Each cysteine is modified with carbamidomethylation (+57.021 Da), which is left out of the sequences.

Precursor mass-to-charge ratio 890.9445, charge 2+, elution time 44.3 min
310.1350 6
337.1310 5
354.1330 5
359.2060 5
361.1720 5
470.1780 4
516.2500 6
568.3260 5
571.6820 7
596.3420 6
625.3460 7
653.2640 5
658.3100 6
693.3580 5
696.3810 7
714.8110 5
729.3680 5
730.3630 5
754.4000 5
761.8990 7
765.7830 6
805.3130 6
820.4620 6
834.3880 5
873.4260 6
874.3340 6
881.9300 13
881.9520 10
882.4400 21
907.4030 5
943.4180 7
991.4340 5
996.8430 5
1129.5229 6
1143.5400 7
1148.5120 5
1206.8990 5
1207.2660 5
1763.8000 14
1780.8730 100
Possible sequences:
- EEMTKN[+0.9840]QVSLTCLVK (35%)
- EEMTKNQ[+0.9840]VSLTCLVK (25%)
The peaks do not settle the modification site.
Explained peaks (best match): y7 (820.4620); y12++ (696.3810); y13++ (761.8990); b8-H2O (943.4180); b10-H2O (1143.5400); prec-H2O++ (881.9300); prec-NH3++ (882.4400); prec (1780.8730)

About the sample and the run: Digestion was done with trypsin. Instrument: Q Exactive.